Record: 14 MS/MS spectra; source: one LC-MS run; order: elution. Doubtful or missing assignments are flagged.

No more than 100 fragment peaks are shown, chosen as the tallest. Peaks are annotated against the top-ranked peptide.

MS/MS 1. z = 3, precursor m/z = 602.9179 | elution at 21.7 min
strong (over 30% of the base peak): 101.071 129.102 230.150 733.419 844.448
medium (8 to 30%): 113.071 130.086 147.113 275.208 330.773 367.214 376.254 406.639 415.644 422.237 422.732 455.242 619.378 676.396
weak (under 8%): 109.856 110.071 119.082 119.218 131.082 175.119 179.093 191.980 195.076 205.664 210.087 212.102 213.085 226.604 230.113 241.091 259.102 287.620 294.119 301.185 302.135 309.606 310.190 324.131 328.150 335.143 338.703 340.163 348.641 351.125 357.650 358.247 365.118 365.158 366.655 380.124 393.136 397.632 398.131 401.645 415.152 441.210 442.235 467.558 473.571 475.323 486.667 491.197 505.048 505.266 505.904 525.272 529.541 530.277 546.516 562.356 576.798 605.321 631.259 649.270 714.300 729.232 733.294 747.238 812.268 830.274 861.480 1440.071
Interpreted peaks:
mz,ion
147.113,y1
275.208,y2
376.254,y3
475.323,y4
562.356,y5
619.378,y6
310.190,y6++
676.396,y7
338.703,y7++
733.419,y8
367.214,y8++
861.480,y9
129.102,y1-H2O
130.086,y1-NH3
358.247,y3-H2O
301.185,y6-H2O++
844.448,y9-NH3
422.237,y9-H2O++
422.732,y9-NH3++
365.158,b4-H3PO4
747.238,b7-H3PO4
131.082,a2
212.102,int(QT-H2O)
230.113,int(QT)
230.150,int(TK)
259.102,int(GGGS)
101.071,imm(Q)
110.071,imm(H)
Peptide: ASS[Phospho]HS[Phospho]SQTQGGGSVTKK [0.25]; or ASS[Phospho]HSS[Phospho]QTQGGGSVTKK [0.20]; or AS[Phospho]SHS[Phospho]SQTQGGGSVTKK [0.20]; or AS[Phospho]SHSS[Phospho]QTQGGGSVTKK [0.20]; or another sequence or form [0.15]
Same sequence; the site is what is uncertain.

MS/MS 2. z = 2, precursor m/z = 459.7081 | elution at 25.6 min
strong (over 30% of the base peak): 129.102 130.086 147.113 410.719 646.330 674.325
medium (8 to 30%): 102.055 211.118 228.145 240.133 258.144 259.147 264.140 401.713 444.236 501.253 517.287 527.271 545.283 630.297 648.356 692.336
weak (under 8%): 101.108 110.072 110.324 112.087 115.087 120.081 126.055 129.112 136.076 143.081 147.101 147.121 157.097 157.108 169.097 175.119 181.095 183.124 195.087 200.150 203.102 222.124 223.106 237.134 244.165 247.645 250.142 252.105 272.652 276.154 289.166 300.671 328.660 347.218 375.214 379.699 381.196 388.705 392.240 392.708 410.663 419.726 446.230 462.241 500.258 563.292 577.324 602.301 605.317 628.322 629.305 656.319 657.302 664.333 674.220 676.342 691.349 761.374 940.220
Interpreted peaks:
mz,ion
147.113,y1
276.154,y2
228.145,b2
375.214,b3
462.241,b4
129.102,y1-H2O
130.086,y1-NH3
258.144,y2-H2O
664.333,y6-H3PO4
211.118,b2-NH3
444.236,b4-H2O
545.283,b5-H3PO4
674.325,b6-H3PO4
129.112,a1
200.150,a2
347.218,a3
410.719,p-H3PO4++
101.108,imm(K)
102.055,imm(E)
112.087,imm(R-NH3)
120.081,imm(F)
Peptide: RAFST[Phospho]EK [0.65]; or RAFS[Phospho]TEK [0.35]
Same sequence; the site is what is uncertain.

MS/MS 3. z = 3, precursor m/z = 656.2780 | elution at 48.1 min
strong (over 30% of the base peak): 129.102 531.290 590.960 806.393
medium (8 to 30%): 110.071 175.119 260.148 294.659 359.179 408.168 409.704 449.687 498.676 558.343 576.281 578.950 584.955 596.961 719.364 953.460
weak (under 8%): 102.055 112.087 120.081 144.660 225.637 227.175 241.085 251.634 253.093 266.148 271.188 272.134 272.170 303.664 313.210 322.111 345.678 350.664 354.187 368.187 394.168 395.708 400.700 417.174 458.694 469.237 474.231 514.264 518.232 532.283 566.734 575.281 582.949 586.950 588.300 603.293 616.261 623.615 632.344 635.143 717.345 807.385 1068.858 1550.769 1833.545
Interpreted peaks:
mz,ion
175.119,y1
531.290,y5
266.148,y5++
632.344,y6
719.364,y7
806.393,y8
953.460,y9
313.210,b2
225.637,b3++
417.174,b6++
514.264,y5-NH3
260.148,b4-H3PO4++
303.664,b5-H3PO4++
368.187,b6-H3PO4++
408.168,b6-H2O++
458.694,b7-H3PO4++
498.676,b7-H2O++
623.615,p-H3PO4+++
102.055,imm(E)
110.071,imm(H)
112.087,imm(R-NH3)
120.081,imm(F)
Peptide: RRHS[Phospho]SET[Phospho]FSSTPSATR [0.85]; or RRHSS[Phospho]ET[Phospho]FSSTPSATR [0.10]
Same sequence; the site is what is uncertain.

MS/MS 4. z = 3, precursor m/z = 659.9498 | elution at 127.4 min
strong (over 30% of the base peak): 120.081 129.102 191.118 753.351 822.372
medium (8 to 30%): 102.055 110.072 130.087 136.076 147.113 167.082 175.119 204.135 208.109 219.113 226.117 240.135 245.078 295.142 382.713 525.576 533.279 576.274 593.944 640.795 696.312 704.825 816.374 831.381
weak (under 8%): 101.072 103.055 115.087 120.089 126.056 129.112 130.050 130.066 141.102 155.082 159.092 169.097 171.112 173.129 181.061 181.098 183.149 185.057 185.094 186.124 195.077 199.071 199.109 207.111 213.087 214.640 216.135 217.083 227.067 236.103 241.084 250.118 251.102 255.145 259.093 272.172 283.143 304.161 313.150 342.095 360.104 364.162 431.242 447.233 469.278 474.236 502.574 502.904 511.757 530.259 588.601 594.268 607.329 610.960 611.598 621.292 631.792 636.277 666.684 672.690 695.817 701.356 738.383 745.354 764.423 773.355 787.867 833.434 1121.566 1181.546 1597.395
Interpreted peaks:
mz,ion
175.119,y1
764.423,y7
382.713,y7++
447.233,y8++
511.757,y9++
576.274,y10++
640.795,y11++
704.825,y12++
753.351,y13++
219.113,b2
631.792,y11-H2O++
695.817,y12-H2O++
696.312,y12-NH3++
787.867,y14-H3PO4++
831.381,y15-H3PO4++
191.118,a2
226.117,int(PQ)
241.084,int(EE-H2O)
259.093,int(EE)
101.072,imm(Q)
102.055,imm(E)
120.081,imm(F)
129.112,imm(R)
Peptide: AFSS[Phospho]PQEEEEAGFTGRR [0.95]

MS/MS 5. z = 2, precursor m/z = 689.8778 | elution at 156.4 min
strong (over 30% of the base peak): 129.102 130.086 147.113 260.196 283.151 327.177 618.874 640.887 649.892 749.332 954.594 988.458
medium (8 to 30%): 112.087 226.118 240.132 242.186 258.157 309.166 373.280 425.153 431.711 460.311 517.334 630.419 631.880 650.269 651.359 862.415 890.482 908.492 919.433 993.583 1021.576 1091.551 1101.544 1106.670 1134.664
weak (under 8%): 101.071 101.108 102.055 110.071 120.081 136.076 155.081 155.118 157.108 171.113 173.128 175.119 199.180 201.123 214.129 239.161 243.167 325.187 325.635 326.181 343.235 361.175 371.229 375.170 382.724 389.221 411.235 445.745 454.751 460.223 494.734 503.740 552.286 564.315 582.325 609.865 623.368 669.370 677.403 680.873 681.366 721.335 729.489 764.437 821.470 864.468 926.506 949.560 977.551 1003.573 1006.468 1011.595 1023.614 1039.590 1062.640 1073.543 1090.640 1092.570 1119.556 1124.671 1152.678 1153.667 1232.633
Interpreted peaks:
mz,ion
147.113,y1
260.196,y2
373.280,y3
460.311,y4
517.334,y5
630.419,y6
729.489,y7
954.594,y9
258.157,b2
425.153,b3
650.269,b5
749.332,b6
375.170,b6++
862.415,b7
431.711,b7++
919.433,b8
460.223,b8++
1006.468,b9
503.740,b9++
1119.556,b10
1232.633,b11
129.102,y1-H2O
130.086,y1-NH3
242.186,y2-H2O
243.167,y2-NH3
1023.614,y10-H3PO4
1124.671,y11-H3PO4
327.177,b3-H3PO4
552.286,b5-H3PO4
651.359,b6-H3PO4
326.181,b6-H3PO4++
764.437,b7-H3PO4
382.724,b7-H3PO4++
821.470,b8-H3PO4
411.235,b8-H3PO4++
908.492,b9-H3PO4
988.458,b9-H2O
454.751,b9-H3PO4++
494.734,b9-H2O++
1021.576,b10-H3PO4
1101.544,b10-H2O
1134.664,b11-H3PO4
721.335,a6
640.887,p-H3PO4++
680.873,p-H2O++
681.366,p-NH3++
171.113,int(LG)
173.128,int(SI-CO)
201.123,int(SI)
226.118,int(PQ)
325.187,int(PQV)
371.229,int(LGSI)
582.325,int(PQVLGS)
101.071,imm(Q)
101.108,imm(K)
112.087,imm(R-NH3)
Peptide: RTS[Phospho]PQVLGSILK [0.98]

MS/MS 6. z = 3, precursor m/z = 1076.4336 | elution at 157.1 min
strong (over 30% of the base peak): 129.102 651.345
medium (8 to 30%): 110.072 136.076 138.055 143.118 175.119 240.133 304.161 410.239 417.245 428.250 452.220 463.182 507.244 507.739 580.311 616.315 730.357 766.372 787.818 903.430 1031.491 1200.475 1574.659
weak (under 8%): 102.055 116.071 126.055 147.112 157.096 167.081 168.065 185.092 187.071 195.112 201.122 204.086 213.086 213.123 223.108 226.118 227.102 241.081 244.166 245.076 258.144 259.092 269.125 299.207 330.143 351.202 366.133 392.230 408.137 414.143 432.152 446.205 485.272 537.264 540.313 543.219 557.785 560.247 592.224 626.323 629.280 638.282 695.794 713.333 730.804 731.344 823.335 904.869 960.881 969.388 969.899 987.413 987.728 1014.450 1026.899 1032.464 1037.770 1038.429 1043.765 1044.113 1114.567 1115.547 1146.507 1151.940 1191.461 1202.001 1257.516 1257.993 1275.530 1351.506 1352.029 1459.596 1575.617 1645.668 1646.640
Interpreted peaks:
mz,ion
175.119,y1
304.161,y2
417.245,y3
580.311,y4
651.345,y5
766.372,y6
903.430,y7
452.220,y7++
1031.491,y8
1146.507,y9
638.282,y10++
695.794,y11++
299.207,b3
428.250,b4
485.272,b5
616.315,b6
730.357,b7
507.244,y8-H2O++
507.739,y8-NH3++
629.280,y10-H2O++
1459.596,y12-H3PO4
787.818,y13-H3PO4++
1645.668,y14-H3PO4
823.335,y14-H3PO4++
904.869,y15-H3PO4++
969.388,y16-H3PO4++
1026.899,y17-H3PO4++
1200.475,y20-H3PO4++
410.239,b4-H2O
713.333,b7-NH3
143.118,a2
1043.765,p-H3PO4+++
157.096,int(PS-CO)
167.081,int(PS-H2O)
185.092,int(PS)
187.071,int(EG)
240.133,int(KE-H2O)
245.076,int(DE)
258.144,int(KE)
408.137,int(YDE)
432.152,int(EGMN)
446.205,int(KEGM)
463.182,int(PSYD)
592.224,int(PSYDE)
102.055,imm(E)
110.072,imm(H)
136.076,imm(Y)
969.899,y16-H3PO4++ 13C
Peptide: GLKEGMNPSYDEYADS[Phospho]DEDQHDAYLER [0.99]

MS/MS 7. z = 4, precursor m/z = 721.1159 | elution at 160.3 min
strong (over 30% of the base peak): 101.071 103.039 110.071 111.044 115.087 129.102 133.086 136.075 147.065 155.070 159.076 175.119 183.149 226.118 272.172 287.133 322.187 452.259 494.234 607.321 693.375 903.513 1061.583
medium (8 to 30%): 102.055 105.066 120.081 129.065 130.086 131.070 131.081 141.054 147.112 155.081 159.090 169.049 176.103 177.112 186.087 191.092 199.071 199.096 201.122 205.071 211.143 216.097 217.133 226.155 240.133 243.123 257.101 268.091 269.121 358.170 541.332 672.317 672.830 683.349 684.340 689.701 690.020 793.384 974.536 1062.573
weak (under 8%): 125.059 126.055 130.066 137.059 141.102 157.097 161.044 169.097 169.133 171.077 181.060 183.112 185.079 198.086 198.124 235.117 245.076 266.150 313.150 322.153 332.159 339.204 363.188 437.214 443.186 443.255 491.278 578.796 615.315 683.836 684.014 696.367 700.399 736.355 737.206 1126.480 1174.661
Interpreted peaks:
mz,ion
147.112,y1
363.188,y3
491.278,y4
693.375,y6
903.513,y8
452.259,y8++
974.536,y9
1061.583,y10
1174.661,y11
700.399,y13++
159.076,b2
287.133,b3
358.170,b4
615.315,b7
129.102,y1-H2O
130.086,y1-NH3
443.255,y8-H2O++
269.121,b3-H2O
684.340,b8-H2O
131.081,a2
198.086,int(AGS-H2O)
216.097,int(AGS)
313.150,int(SPQ)
332.159,int(PFS)
339.204,int(PQL)
541.332,int(PITTK)
101.071,imm(Q)
120.081,imm(F)
Peptide: TGQAGSLSGS[Phospho]PKPFSPQLSAPITTKTDK [0.40]; or TGQAGSLSGSPKPFS[Phospho]PQLSAPITTKTDK [0.25]; or TGQAGSLS[Phospho]GSPKPFSPQLSAPITTKTDK [0.15]; or TGQAGS[Phospho]LSGSPKPFSPQLSAPITTKTDK [0.10]
Same sequence; the site is what is uncertain.

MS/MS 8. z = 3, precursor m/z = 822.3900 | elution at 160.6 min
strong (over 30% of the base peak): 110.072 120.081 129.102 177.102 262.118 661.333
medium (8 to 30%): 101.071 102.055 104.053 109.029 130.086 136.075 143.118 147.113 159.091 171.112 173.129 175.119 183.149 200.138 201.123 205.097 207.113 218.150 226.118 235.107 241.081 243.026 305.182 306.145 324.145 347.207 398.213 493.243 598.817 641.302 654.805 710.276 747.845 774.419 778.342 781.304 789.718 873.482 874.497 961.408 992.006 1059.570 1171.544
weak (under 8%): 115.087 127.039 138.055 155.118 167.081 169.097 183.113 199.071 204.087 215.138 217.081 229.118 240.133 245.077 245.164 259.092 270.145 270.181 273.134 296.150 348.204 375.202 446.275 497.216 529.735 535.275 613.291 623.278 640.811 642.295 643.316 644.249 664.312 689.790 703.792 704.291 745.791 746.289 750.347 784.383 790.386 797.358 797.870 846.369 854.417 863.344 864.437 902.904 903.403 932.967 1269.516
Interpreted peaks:
mz,ion
147.113,y1
218.150,y2
305.182,y3
493.243,y5
661.333,y7
774.419,y8
873.482,y9
1059.570,y10
598.817,y11++
201.123,b2
778.342,b7
1269.516,b12
703.792,b13++
846.369,b15++
902.904,b16++
129.102,y1-H2O
130.086,y1-NH3
200.138,y2-H2O
643.316,y7-H2O
183.113,b2-H2O
270.145,b3-H2O
623.278,b6-H2O
961.408,b10-H3PO4
529.735,b11-H3PO4++
1171.544,b12-H3PO4
654.805,b13-H3PO4++
747.845,b14-H3PO4++
173.129,a2
750.347,a7
789.718,p-H3PO4+++
169.097,int(PA)
199.071,int(SE-H2O)
217.081,int(SE)
226.118,int(PAG)
296.150,int(HW-CO)
324.145,int(HW)
348.204,int(PIH)
102.055,imm(E)
104.053,imm(M)
110.072,imm(H)
159.091,imm(W)
704.291,b13++ 13C
903.403,b16++ 13C
Peptide: LSSESHHGGS[Phospho]PIHWVLPAGMSAK [0.75]; or LSSES[Phospho]HHGGSPIHWVLPAGMSAK [0.10]; or LSS[Phospho]ESHHGGSPIHWVLPAGMSAK [0.10]
Same sequence; the site is what is uncertain.

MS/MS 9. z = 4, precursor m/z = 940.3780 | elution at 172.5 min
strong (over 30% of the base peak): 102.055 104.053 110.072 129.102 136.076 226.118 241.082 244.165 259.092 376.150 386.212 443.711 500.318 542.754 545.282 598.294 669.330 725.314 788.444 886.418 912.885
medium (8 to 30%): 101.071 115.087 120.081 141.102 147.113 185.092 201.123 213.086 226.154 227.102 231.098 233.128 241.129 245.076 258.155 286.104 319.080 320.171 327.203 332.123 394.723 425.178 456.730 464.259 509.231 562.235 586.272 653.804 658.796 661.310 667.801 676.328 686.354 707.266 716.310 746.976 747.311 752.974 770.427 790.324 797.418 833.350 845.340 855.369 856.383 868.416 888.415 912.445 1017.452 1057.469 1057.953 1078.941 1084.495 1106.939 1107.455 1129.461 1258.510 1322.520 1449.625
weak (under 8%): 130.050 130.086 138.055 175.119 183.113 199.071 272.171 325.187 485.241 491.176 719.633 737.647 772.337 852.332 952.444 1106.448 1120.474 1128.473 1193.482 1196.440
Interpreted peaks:
mz,ion
147.113,y1
244.165,y2
425.178,y3
562.235,y4
661.310,y5
886.418,y7
443.711,y7++
1017.452,y8
509.231,y8++
258.155,b2
386.212,b3
598.294,b5
669.330,b6
797.418,b7
912.445,b8
456.730,b8++
485.241,b9++
1084.495,b10
542.754,b10++
586.272,b11++
667.801,b12++
1449.625,b13
725.314,b13++
855.369,b15++
912.885,b16++
129.102,y1-H2O
130.086,y1-NH3
226.154,y2-H2O
327.203,y3-H3PO4
464.259,y4-H3PO4
772.337,y6-NH3
788.444,y7-H3PO4
394.723,y7-H3PO4++
1129.461,y9-NH3
1258.510,y10-NH3
653.804,y11-H3PO4++
845.340,y14-H3PO4++
1106.448,y18-H3PO4++
241.129,b2-NH3
233.128,b4-H2O++
952.444,b9-NH3
658.796,b12-H2O++
716.310,b13-H2O++
1193.482,b21-H3PO4++
1322.520,b23-H3PO4++
185.092,int(PD-CO)
213.086,int(PD)
226.118,int(QP)
231.098,int(TE)
241.082,int(EE-H2O)
259.092,int(EE)
319.080,int(HT[Phospho])
325.187,int(PQV)
376.150,int(YDP)
491.176,int(DPYD)
101.071,imm(Q)
102.055,imm(E)
104.053,imm(M)
110.072,imm(H)
120.081,imm(F)
136.076,imm(Y)
Peptide: TRQPDAKDGDSYDPYDFS[Phospho]DTEEEMPQVHT[Phospho]PK [0.70]; or TRQPDAKDGDSYDPYDFSDT[Phospho]EEEMPQVHT[Phospho]PK [0.30]
Same sequence; the site is what is uncertain.

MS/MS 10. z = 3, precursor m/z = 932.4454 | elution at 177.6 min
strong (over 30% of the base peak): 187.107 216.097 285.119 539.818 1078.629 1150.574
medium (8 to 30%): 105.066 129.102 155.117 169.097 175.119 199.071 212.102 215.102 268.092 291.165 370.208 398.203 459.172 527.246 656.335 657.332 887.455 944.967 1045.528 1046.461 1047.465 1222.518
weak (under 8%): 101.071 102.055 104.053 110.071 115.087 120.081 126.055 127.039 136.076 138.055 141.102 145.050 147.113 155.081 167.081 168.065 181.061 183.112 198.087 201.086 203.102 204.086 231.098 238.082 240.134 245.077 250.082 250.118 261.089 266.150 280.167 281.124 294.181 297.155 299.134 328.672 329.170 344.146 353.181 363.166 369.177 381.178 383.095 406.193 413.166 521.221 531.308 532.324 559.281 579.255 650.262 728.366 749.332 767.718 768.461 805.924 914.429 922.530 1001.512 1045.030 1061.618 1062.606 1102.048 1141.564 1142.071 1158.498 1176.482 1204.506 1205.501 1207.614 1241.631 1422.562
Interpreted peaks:
mz,ion
175.119,y1
532.324,y4
768.461,y6
1078.629,y9
539.818,y9++
805.924,y14++
887.455,y15++
944.967,y16++
1001.512,y17++
1045.030,y18++
1102.048,y19++
1150.574,y20++
216.097,b2
383.095,b3
531.308,y9-NH3++
1141.564,y20-H2O++
1142.071,y20-NH3++
1241.631,y22-H3PO4++
198.087,b2-H2O
199.071,b2-NH3
285.119,b3-H3PO4
398.203,b4-H3PO4
155.081,int(PG)
212.102,int(PN)
281.124,int(PNS-H2O)
299.134,int(PNS)
527.246,int(PNSLD)
101.071,imm(Q)
104.053,imm(M)
110.071,imm(H)
136.076,imm(Y)
1045.528,y18++ 13C
Peptide: SQS[Phospho]LPNSLDYTQTSDPGRHVMLLR [0.99]

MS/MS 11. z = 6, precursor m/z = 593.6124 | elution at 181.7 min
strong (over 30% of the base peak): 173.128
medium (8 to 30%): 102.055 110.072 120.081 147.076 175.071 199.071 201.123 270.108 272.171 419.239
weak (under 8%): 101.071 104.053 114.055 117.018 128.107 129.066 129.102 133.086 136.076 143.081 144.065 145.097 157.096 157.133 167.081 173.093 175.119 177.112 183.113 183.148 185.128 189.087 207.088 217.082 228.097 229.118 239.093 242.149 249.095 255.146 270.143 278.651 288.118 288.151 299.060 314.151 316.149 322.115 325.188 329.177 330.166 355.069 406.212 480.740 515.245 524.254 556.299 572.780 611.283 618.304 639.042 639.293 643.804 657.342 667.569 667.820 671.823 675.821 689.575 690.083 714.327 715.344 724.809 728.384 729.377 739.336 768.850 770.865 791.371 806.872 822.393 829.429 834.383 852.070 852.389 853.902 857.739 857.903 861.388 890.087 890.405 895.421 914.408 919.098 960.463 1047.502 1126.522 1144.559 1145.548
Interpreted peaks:
mz,ion
175.119,y1
272.171,y2
419.239,y3
556.299,y4
278.651,y4++
657.342,y5
329.177,y5++
728.384,y6
829.429,y7
960.463,y8
480.740,y8++
1047.502,y9
524.254,y9++
1144.559,y10
572.780,y10++
724.809,y12++
890.405,y23+++
201.123,b2
288.151,b3
255.146,y2-NH3
406.212,y7-H2O++
515.245,y9-H2O++
675.821,y12-H3PO4++
768.850,y14-H3PO4++
861.388,y16-H3PO4++
183.113,b2-H2O
270.143,b3-H2O
173.128,a2
145.097,int(TA-CO)
147.076,int(SS-CO)
157.133,int(AL-CO)
173.093,int(TA)
175.071,int(SS)
185.128,int(AL)
189.087,int(DT-CO)
199.071,int(DT-H2O)
217.082,int(DT)
229.118,int(LD)
270.108,int(DTA-H2O)
288.118,int(DTA)
316.149,int(SLD)
330.166,int(LDT)
101.071,imm(Q)
102.055,imm(E)
104.053,imm(M)
110.072,imm(H)
120.081,imm(F)
Peptide: SLSSLDTALAELRENHGQADHS[Phospho]PSMTATHFPR [0.99]

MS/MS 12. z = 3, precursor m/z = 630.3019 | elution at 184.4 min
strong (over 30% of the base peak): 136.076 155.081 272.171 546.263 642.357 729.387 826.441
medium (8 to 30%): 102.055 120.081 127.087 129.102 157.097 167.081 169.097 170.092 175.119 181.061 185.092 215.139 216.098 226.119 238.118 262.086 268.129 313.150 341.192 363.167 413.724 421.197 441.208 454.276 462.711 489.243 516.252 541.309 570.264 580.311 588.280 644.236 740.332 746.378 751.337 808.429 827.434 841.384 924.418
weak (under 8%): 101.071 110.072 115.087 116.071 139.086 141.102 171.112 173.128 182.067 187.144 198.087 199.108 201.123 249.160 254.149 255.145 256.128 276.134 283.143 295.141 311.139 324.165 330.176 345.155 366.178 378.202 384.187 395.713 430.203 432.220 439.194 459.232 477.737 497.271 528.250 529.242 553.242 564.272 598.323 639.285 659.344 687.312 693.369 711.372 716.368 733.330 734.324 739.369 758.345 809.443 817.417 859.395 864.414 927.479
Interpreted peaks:
mz,ion
175.119,y1
272.171,y2
639.285,y5
740.332,y6
924.418,y8
462.711,y8++
155.081,b2
226.119,b3
313.150,b4
441.208,b5
588.280,b6
751.337,b7
255.145,y2-NH3
341.192,y3-H3PO4
454.276,y4-H3PO4
541.309,y5-H3PO4
311.139,y5-H2O++
642.357,y6-H3PO4
729.387,y7-H3PO4
826.441,y8-H3PO4
413.724,y8-H3PO4++
927.479,y9-H3PO4
859.395,y15-NH3++
295.141,b4-H2O
570.264,b6-H2O
733.330,b7-H2O
127.087,a2
141.102,int(PA-CO)
157.097,int(PS-CO)
167.081,int(PS-H2O)
169.097,int(PA)
171.112,int(TP-CO)
173.128,int(SL-CO)
185.092,int(PS)
187.144,int(IT-CO)
198.087,int(SQ-H2O)
199.108,int(TP)
201.123,int(SL)
215.139,int(IT)
216.098,int(SQ)
238.118,int(PAS-H2O)
256.128,int(PAS)
276.134,int(QF)
345.155,int(SQF-H2O)
363.167,int(SQF)
378.202,int(YIT)
384.187,int(PASQ)
439.194,int(QFY)
101.071,imm(Q)
120.081,imm(F)
136.076,imm(Y)
Peptide: GPASQFYITPSTSLS[Phospho]PR [0.99]

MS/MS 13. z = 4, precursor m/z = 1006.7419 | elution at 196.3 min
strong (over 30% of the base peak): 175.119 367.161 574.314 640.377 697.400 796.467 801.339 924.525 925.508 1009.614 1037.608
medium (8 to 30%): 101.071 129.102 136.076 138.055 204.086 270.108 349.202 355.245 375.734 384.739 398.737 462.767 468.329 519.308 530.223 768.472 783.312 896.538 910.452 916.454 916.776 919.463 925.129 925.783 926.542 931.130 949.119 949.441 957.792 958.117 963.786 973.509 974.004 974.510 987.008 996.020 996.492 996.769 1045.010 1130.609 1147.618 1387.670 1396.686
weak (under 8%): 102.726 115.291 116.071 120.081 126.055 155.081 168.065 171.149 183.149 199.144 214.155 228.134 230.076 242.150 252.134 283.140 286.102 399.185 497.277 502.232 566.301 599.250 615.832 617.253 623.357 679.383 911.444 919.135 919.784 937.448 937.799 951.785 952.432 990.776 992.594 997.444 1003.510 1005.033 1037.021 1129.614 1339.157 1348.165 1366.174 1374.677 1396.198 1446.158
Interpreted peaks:
mz,ion
175.119,y1
679.383,y5
497.277,y8++
1147.618,y10
574.314,y10++
1045.010,y19++
355.245,b3
468.329,b4
640.377,b6
697.400,b7
349.202,b7++
796.467,b8
398.737,b8++
924.525,b9
462.767,b9++
1037.608,b10
519.308,b10++
1129.614,y10-H2O
615.832,y11-H3PO4++
996.020,y19-H3PO4++
120.081,b2-NH3++
623.357,b6-NH3
768.472,a8
1009.614,a10
155.081,int(PG)
171.149,int(VV-CO)
199.144,int(VV)
214.155,int(QL-CO)
228.134,int(VQ)
230.076,int(GDG)
242.150,int(QL)
252.134,int(PPG)
270.108,int(PGD)
367.161,int(PPGD)
530.223,int(PPGDY)
617.253,int(PPGDYS)
101.071,imm(Q)
136.076,imm(Y)
1130.609,y10-H2O 13C
Peptide: RVVLGDGVQLPPGDYSTT[Phospho]PGGTLFSTT[Phospho]PGGTRIIYDR [0.30]; or RVVLGDGVQLPPGDYS[Phospho]TTPGGTLFSTT[Phospho]PGGTRIIYDR [0.20]; or RVVLGDGVQLPPGDY[Phospho]STTPGGTLFSTT[Phospho]PGGTRIIYDR [0.05]; or RVVLGDGVQLPPGDYST[Phospho]TPGGTLFSTT[Phospho]PGGTRIIYDR [0.05]; or another sequence or form [0.40]
Same sequence; the site is what is uncertain.

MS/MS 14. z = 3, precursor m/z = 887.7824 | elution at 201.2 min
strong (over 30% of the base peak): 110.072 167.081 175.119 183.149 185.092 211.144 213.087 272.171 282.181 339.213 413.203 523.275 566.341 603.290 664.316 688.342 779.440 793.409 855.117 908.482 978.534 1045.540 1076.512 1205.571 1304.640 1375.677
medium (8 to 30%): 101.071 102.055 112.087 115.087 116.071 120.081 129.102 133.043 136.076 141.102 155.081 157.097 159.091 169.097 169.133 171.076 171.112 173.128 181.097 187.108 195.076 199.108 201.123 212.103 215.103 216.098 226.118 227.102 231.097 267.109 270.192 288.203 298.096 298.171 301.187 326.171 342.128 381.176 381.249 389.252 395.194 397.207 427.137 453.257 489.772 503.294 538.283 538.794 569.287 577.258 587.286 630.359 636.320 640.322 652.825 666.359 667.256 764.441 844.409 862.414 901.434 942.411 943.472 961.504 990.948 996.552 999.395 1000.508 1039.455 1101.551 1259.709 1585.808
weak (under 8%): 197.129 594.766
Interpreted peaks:
mz,ion
175.119,y1
288.203,y2
389.252,y3
503.294,y4
666.359,y5
779.440,y6
908.482,y7
1045.540,y8
523.275,y8++
1205.571,y9
603.290,y9++
1304.640,y10
652.825,y10++
1375.677,y11
688.342,y11++
1585.808,y13
793.409,y13++
270.192,b2
664.316,b5
862.414,b7
1076.512,b9
587.286,b10++
339.213,b3-H3PO4
453.257,b4-H3PO4
566.341,b5-H3PO4
764.441,b7-H3PO4
844.409,b7-H2O
943.472,b8-H2O
978.534,b9-H3PO4
489.772,b9-H3PO4++
1259.709,b12-H3PO4
630.359,b12-H3PO4++
636.320,a5
855.117,p-H3PO4+++
171.112,int(AV)
173.128,int(TV-CO)
181.097,int(PT-H2O)
183.149,int(LP-CO)
185.092,int(DP-CO)
187.108,int(VD-CO)
199.108,int(PT)
201.123,int(TV)
211.144,int(LP)
213.087,int(DP)
215.103,int(VD)
216.098,int(NT)
267.109,int(HE)
282.181,int(PIA)
298.096,int(C[Carbamidomethyl]H)
326.171,int(DPI)
381.249,int(PIAV)
397.207,int(DPIA)
413.203,int(PTVD)
427.137,int(C[Carbamidomethyl]HE)
102.055,imm(E)
110.072,imm(H)
112.087,imm(R-NH3)
133.043,imm(C(cam))
136.076,imm(Y)
Peptide: RLS[Phospho]NLPTVDPIAVC[Carbamidomethyl]HELYNTIR [0.99]

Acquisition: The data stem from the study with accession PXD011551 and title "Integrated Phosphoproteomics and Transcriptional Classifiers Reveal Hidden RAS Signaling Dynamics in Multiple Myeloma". Species: Homo sapiens. The sample: health: multiple myeloma; strain: AMO-1; extract: phosphopeptide enrichment (Fe3+-IMAC). Proteins were cut into peptides with trypsin. Instrument: Q Exactive Plus; fragmentation: HCD.